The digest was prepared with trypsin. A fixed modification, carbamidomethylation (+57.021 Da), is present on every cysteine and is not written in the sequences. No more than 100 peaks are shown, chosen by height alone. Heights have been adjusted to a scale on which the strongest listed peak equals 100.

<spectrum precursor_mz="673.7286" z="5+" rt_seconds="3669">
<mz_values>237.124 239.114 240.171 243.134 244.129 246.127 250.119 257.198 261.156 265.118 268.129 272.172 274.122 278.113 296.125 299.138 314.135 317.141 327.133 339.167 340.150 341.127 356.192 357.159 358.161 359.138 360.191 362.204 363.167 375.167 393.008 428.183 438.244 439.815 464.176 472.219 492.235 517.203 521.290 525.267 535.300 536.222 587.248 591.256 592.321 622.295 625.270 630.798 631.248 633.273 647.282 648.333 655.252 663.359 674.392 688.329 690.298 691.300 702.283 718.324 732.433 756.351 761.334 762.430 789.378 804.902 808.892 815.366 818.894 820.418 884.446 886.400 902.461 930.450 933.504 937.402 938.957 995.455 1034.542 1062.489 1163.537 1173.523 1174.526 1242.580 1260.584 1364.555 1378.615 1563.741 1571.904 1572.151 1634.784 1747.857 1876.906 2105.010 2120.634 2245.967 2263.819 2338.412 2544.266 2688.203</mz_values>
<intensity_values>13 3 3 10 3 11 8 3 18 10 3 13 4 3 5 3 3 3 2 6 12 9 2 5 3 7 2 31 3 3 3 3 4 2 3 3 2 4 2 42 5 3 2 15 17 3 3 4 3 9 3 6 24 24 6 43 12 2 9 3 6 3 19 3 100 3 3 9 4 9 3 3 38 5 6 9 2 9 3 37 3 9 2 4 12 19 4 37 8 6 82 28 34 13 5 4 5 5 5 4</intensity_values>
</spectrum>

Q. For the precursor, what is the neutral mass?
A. The value is 3363.607 Da, the product of (m/z − 1.00728) and 5.

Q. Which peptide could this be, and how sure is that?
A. {"KKDFETAITHYDNAIELDPTCITYYTNK": "secure, 99%"}

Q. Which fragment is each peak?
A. 237.124 is internal-TY-CO, 239.114 is internal-TH, 240.171 is b2-NH3, 243.134 is internal-IE, 244.129 is y2-NH3, 246.127 is internal-CI-CO, 257.198 is b2, 261.156 is y2, 265.118 is internal-TY, 274.122 is internal-CI, 296.125 is internal-DPT-H2O, 299.138 is internal-YY-CO, 314.135 is internal-DPT, 327.133 is internal-YY, 340.150 is internal-ELD-H2O, 341.127 is internal-PTC-H2O, 357.159 is internal-TCI-H2O, 358.161 is internal-ELD, 359.138 is internal-PTC, 362.204 is y3, 375.167 is internal-TCI, 428.183 is internal-TYY, 464.176 is internal-YDNA, 472.219 is internal-PTCI, 517.203 is internal-THYD, 525.267 is y4, 630.798 is y10++, 648.333 is b5, 688.329 is y5, 789.378 is y6, 808.892 is b14-H2O++, 820.418 is b7, 884.446 is y7-H2O, 902.461 is y7, 930.450 is b16-NH3++, 933.504 is b8, 938.957 is b16++, 1034.542 is b9, 1062.489 is y8, 1163.537 is y9, 1242.580 is y10-H2O, 1260.584 is y10, 1563.741 is b13, 1634.784 is b14, 1747.857 is b15, 1876.906 is b16, 2105.010 is b18

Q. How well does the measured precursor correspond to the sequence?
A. Theory gives m/z 673.7267; the error is then +2.9 ppm.